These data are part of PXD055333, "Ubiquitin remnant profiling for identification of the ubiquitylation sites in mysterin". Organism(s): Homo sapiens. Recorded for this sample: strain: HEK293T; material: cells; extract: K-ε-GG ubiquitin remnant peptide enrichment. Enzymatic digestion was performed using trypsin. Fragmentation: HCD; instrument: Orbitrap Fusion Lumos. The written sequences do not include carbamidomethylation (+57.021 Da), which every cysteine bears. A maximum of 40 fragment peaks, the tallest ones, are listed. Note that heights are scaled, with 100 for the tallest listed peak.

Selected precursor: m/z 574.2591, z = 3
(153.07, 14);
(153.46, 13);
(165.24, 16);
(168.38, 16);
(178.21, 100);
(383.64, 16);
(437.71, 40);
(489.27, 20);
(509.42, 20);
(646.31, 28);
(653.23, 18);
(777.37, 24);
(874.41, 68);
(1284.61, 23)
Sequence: MK(gg)SEEQPMDLENR [very likely]
PTMs: a diglycine remnant of ubiquitin on K2 | Calculated monoisotopic mass: 1719.7556 Da | Error: -0.1 ppm | Bonds covered: 3 of 12 | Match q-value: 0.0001 | Source protein: Remodeling and spacing factor 1 (RSF1, Q96T23) | Position in protein: 253-265 | Residues the ladder does not order: M1-Q6, D9-R13
Matched peaks: y7++ = 437.71; y5 = 646.31; y6 = 777.37; y7 = 874.41